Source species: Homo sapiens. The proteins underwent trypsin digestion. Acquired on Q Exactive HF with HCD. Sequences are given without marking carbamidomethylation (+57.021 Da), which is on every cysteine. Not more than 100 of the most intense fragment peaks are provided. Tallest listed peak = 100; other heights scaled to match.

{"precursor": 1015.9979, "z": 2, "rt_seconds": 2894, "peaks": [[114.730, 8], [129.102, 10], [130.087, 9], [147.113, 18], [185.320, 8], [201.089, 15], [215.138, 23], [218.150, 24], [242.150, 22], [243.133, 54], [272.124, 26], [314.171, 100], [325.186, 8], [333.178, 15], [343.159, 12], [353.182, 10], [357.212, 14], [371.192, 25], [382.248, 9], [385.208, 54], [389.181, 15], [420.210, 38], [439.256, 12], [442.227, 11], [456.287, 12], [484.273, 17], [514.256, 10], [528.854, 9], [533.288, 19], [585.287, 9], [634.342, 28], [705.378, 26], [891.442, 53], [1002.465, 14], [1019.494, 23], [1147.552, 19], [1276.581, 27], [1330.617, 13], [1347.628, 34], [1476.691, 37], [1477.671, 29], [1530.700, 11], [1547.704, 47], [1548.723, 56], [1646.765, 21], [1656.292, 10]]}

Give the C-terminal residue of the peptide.
That is lysine (K).

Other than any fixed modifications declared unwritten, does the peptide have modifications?
No, there is none to report.

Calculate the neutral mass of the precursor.
2029.981 Da, calculated as (m/z − 1.00728) × 2.

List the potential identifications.
LEAAVAEAEQQGEATLSDAK
Assignment confidence: 0.99

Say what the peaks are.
[(147.113, "y1"), (218.150, "y2"), (333.178, "y3"), (420.210, "y4"), (533.288, "y5"), (634.342, "y6"), (705.378, "y7"), (891.442, "y9"), (1019.494, "y10"), (1147.552, "y11"), (1276.581, "y12"), (1347.628, "y13"), (1476.691, "y14"), (1547.704, "y15"), (1646.765, "y16"), (243.133, "b2"), (314.171, "b3"), (385.208, "b4"), (484.273, "b5"), (129.102, "y1-18"), (130.087, "y1-17"), (1002.465, "y10-17"), (1330.617, "y13-17"), (1530.700, "y15-17"), (215.138, "a2"), (357.212, "a4"), (201.089, "int EA"), (242.150, "int AAV"), (272.124, "int EAA"), (371.192, "int EAAV")]

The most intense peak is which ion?
Assignment for m/z 314.171: b3, i.e. the first 3 residues (LEA), charge 1+.

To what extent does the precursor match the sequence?
Using the theoretical m/z of 1015.9975, one obtains an error of +0.4 ppm.

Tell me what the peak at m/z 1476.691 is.
That's y14 at m/z 1476.691, in other words the last 14 residues (EAEQQGEATLSDAK), charge 1+.